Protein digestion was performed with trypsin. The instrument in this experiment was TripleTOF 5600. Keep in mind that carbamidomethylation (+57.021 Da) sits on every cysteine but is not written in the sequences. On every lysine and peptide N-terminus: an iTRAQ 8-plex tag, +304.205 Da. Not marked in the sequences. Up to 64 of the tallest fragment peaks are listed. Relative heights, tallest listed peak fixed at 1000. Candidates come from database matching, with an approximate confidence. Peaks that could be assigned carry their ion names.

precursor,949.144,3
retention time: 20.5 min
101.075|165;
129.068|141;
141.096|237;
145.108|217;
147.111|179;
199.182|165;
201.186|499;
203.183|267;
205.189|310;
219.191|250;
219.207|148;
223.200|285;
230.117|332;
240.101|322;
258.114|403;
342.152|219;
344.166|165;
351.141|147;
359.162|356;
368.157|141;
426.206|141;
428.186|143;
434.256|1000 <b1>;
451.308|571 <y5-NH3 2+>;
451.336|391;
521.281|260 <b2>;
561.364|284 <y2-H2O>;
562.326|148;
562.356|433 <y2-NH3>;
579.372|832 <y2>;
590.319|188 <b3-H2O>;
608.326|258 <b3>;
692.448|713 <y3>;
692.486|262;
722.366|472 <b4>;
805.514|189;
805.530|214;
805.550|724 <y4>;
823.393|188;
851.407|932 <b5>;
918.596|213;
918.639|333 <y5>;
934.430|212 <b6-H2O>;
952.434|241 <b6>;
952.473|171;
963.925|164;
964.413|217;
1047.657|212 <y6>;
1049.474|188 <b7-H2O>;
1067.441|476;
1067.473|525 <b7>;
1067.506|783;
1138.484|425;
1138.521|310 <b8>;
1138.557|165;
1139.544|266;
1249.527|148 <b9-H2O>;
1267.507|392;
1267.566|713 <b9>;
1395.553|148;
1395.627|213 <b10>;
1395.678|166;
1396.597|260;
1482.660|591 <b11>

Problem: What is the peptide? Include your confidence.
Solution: ESSNETDAEQSSTQEILLQK
Reliability: confident, 99%
Other contenders: nothing close